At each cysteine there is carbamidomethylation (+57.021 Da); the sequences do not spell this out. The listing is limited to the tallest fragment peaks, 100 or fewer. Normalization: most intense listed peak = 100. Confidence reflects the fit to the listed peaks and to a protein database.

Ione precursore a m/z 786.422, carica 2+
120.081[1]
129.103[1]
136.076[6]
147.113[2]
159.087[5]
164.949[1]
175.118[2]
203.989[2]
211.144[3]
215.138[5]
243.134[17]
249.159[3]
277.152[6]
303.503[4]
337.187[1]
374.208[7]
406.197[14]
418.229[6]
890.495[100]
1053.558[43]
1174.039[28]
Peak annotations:
890.495  y8
1053.558  y9
243.134  b2
406.197  b3
374.208  int LYP
418.229  y4
136.076  Y immonium
277.152  int YL
215.138  a2
249.159  int YL-CO
211.144  int PL
147.113  y1
129.103  y1-H2O
ID: LEYLYPLYVDGVK
Match probability: 0.99
Share of listed intensity explained: 83%
Backbone bonds with an ion: 6 of 12
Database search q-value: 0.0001
Neutral mass: 1570.829 Da
Order taken from the database: L1-E2, P6-V9, D10-V12

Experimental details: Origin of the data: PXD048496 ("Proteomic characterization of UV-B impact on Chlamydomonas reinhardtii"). Taxon: Chlamydomonas reinhardtii. The proteins underwent trypsin digestion. Acquired on Q Exactive HF.